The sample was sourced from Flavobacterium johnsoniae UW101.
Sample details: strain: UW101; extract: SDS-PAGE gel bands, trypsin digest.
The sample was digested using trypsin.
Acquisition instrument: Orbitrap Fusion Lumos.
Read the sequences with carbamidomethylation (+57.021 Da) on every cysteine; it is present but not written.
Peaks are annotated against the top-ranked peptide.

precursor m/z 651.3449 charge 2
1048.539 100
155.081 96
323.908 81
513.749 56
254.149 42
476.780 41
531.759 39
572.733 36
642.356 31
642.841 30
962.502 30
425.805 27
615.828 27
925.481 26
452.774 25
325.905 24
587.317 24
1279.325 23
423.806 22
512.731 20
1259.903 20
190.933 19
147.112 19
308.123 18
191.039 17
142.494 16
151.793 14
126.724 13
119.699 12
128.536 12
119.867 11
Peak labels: no assignments
Candidate: none found
Measured neutral mass: 1300.675 Da